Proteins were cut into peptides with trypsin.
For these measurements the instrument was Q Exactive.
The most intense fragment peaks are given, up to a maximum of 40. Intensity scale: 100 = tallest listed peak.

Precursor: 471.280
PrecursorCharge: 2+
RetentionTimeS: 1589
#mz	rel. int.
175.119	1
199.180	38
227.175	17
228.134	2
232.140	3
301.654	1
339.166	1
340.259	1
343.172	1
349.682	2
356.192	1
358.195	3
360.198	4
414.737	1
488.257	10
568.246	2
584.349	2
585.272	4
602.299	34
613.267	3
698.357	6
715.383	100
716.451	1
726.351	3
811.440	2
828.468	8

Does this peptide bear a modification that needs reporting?
Negative.

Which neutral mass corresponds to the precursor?
940.545 Da, the result of (m/z minus 1.00728) times 2.

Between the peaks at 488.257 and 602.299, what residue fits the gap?
Here the gap is 114.042, a match for asparagine (N) with its residue mass of 114.043.

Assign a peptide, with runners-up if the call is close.
LILNQQGR, probability 99%

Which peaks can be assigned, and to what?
{"175.119": "y1", "199.180": "a2", "227.175": "b2", "228.134": "internal LN", "232.140": "y2", "301.654": "y5++", "340.259": "b3", "343.172": "y3-NH3", "349.682": "y6-NH3++", "356.192": "internal LNQ", "358.195": "y6++", "360.198": "y3", "414.737": "y7++", "488.257": "y4", "585.272": "y5-NH3", "602.299": "y5", "698.357": "y6-NH3", "715.383": "y6", "811.440": "y7-NH3", "828.468": "y7"}

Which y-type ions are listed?
y1, y2, y3, y4, y5, y6 and y7.

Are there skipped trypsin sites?
No missed sites.

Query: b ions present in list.
b2 and b3.

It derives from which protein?
Probable uridylyltransferase SAV2171 (SAV2171, Q99S95), residues 190 to 197.